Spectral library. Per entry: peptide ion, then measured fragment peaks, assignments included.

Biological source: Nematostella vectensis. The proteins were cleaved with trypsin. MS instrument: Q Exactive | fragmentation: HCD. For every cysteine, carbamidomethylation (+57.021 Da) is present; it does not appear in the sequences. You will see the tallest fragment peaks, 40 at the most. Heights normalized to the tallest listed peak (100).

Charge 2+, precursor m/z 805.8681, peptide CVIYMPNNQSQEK
mz:1352.6311 ab:9
mz:1351.6111 ab:18
mz:1238.5409 ab:36 "y10"
mz:1228.5859 ab:4
mz:1080.5619 ab:4
mz:1075.4844 ab:30 "y9"
mz:1073.4777 ab:4
mz:1009.5200 ab:47
mz:984.4753 ab:5
mz:944.4427 ab:100 "y8"
mz:927.4201 ab:11 "y8-NH3"
mz:816.3512 ab:4
mz:814.3817 ab:4
mz:793.4043 ab:5
mz:590.3046 ab:11
mz:536.2545 ab:13 "b4"
mz:531.1518 ab:67
mz:505.2634 ab:15
mz:491.2386 ab:13
mz:472.7243 ab:5 "y8++"
mz:460.1133 ab:24
mz:442.1032 ab:10
mz:420.2260 ab:4
mz:411.2067 ab:5
mz:373.1904 ab:47 "b3"
mz:345.1962 ab:9 "a3"
mz:277.1547 ab:9 "int(IY)"
mz:260.1063 ab:97 "b2"
mz:260.0785 ab:4
mz:249.1591 ab:6 "int(IY-CO)"
mz:232.1113 ab:100 "a2"
mz:215.0855 ab:5
mz:175.1191 ab:5
mz:169.0972 ab:11
mz:147.1131 ab:13 "y1"
mz:141.1021 ab:5
mz:136.0758 ab:6 "imm. Y"
mz:133.0428 ab:5 "a1"
mz:129.1021 ab:9 "y1-H2O"
mz:120.0811 ab:9
ID confidence: very high

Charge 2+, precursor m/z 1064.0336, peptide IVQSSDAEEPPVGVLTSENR
mz:1787.8351 ab:6 "y17 isotope"
mz:1786.8413 ab:3 "y17"
mz:1699.8008 ab:4 "y16"
mz:1497.7506 ab:5 "y14"
mz:1426.7190 ab:12 "y13"
mz:1297.6672 ab:15 "y12"
mz:1208.4139 ab:3
mz:1168.6300 ab:100 "y11"
mz:1071.5807 ab:3 "y10"
mz:1056.0262 ab:3
mz:1055.5426 ab:3
mz:1046.5420 ab:3
mz:918.4632 ab:5
mz:875.4546 ab:11 "y8"
mz:805.3735 ab:17
mz:802.4626 ab:4
mz:730.2571 ab:4
mz:719.3667 ab:14 "y6"
mz:606.2827 ab:6 "y5"
mz:584.8195 ab:13 "y11++"
mz:583.2120 ab:3
mz:560.3377 ab:4
mz:505.2365 ab:9 "y4"
mz:401.1277 ab:3
mz:341.2181 ab:6 "b3"
mz:322.5924 ab:3
mz:307.1057 ab:3
mz:296.9238 ab:2
mz:289.1611 ab:5 "y2"
mz:282.3129 ab:3
mz:281.9690 ab:2
mz:204.0853 ab:3
mz:185.1647 ab:3 "a2"
ID confidence: very high

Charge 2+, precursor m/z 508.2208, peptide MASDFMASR
mz:884.3945 ab:16 "y8"
mz:813.3539 ab:30 "y7"
mz:802.4036 ab:27
mz:726.3226 ab:7 "y6"
mz:687.3762 ab:14
mz:612.8015 ab:6
mz:611.2957 ab:20 "y5"
mz:574.2934 ab:37
mz:517.2719 ab:17
mz:499.7690 ab:8
mz:464.2300 ab:13 "y4"
mz:333.1879 ab:12 "y3"
mz:328.1864 ab:26
mz:272.1743 ab:7
mz:233.1644 ab:13
mz:229.1181 ab:5
mz:213.1598 ab:18
mz:203.0846 ab:24 "b2"
mz:201.1231 ab:10
mz:197.1288 ab:8
mz:185.1650 ab:48
mz:175.1189 ab:15 "y1"
mz:175.0901 ab:53 "a2"
mz:173.1285 ab:14
mz:158.0632 ab:6
mz:147.1127 ab:19
mz:141.1019 ab:10
mz:136.0758 ab:16
mz:130.0867 ab:13
mz:130.0687 ab:18
mz:129.1023 ab:39
mz:120.0810 ab:23 "imm. F"
mz:110.0715 ab:14
mz:104.0532 ab:56 "imm. M"
mz:101.0714 ab:8
mz:86.0970 ab:100
mz:84.0814 ab:16
mz:84.0450 ab:10
mz:74.0607 ab:5
mz:72.0814 ab:45
ID confidence: very high

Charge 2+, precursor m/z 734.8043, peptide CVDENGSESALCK
mz:1308.5472 ab:2
mz:1209.5057 ab:30 "y11"
mz:1192.4796 ab:5 "y11-NH3"
mz:1191.4934 ab:3 "y11-H2O"
mz:1094.4761 ab:9 "y10"
mz:1077.4506 ab:2 "y10-NH3"
mz:1076.4615 ab:2 "y10-H2O"
mz:965.4331 ab:13 "y9"
mz:948.4062 ab:2 "y9-NH3"
mz:851.3912 ab:16 "y8"
mz:794.3702 ab:5 "y7"
mz:726.2918 ab:3 "prec-NH3++"
mz:725.7997 ab:3 "prec-H2O++"
mz:707.3391 ab:5 "y6"
mz:658.2147 ab:2 "b6-NH3"
mz:578.2975 ab:11 "y5"
mz:504.1745 ab:4 "b4"
mz:491.2674 ab:5 "y4"
mz:420.2280 ab:10 "y3"
mz:375.1327 ab:16 "b3"
mz:358.1056 ab:2
mz:307.1427 ab:23 "y2"
mz:289.1316 ab:2 "y2-H2O"
mz:260.1063 ab:25 "b2"
mz:252.0622 ab:2
mz:245.0766 ab:4 "int(DE)"
mz:243.0792 ab:3
mz:232.1112 ab:100 "a2"
mz:215.0846 ab:10
mz:187.1440 ab:5
mz:187.0898 ab:4
mz:169.0972 ab:10
mz:161.0379 ab:2
mz:147.1127 ab:7 "y1"
mz:141.1021 ab:7
mz:140.0469 ab:2
mz:133.0430 ab:16 "a1"
mz:130.0862 ab:2 "y1-NH3"
mz:129.1022 ab:5 "y1-H2O"
mz:110.0712 ab:3
ID confidence: very high